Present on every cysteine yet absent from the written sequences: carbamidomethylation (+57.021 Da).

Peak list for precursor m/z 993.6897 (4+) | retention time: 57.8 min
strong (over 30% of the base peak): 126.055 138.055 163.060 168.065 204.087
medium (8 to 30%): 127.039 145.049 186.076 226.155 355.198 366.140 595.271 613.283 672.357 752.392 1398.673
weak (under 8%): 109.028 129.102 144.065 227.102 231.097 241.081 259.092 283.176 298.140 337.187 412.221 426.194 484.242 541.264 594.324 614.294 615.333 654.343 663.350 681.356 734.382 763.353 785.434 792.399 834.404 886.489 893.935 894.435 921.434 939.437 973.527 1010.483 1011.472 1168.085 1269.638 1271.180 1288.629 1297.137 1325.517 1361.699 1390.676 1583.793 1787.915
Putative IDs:
1. EEPKEPAASAPEAQAN[+1378.4757]STLGPKEEL: 90%
Chemical formula: C162H263N31O83 | Calculated mass: 3970.7312 Da | Precursor error: -0.4 ppm | Bonds covered: 10 of 24 | Species: Mus musculus | Stretches of unproven order: P3-K4, P6-S9, P11-N16, P21-L25
Fragment assignments: 204.087 (oxonium HexNAc), 138.055 (oxonium HexNAc fragment), 168.065 (oxonium HexNAc-2H2O), 226.155 (int. PK), 186.076 (oxonium HexNAc-H2O), 672.357 (y6), 366.140 (oxonium HexHexNAc), 595.271 (b5-18), 613.283 (b5), 355.198 (int. EPK), 1398.673 (Y1(2+)), 615.333 (y5), 1010.483 (b10), 227.102 (int. EP), 144.065 (oxonium HexNAc fragment), 298.140 (b5-18(2+)), 594.324 (int. PKEPAA), 1269.638 (y12-17), 259.092 (b2), 1297.137 (Y0(2+)), 231.097 (a2), 283.176 (int. GPK), 785.434 (y7), 337.187 (int. EPK-18), 1583.793 (y15), 412.221 (int. GPKE), 973.527 (y9), 1168.085 (y23(2+)), 792.399 (y15(2+)), 484.242 (b4), 241.081 (b2-18), 886.489 (y8), 834.404 (b8-18), 939.437 (b9), 654.343 (y6-18), 921.434 (b9-18), 763.353 (b7-18)

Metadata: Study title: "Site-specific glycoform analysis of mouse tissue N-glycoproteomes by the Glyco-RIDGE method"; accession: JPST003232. Sample: Mus musculus. Experimental condition: material: pancreas. Cleaved with trypsin. Data were collected on LTQ Orbitrap Velos.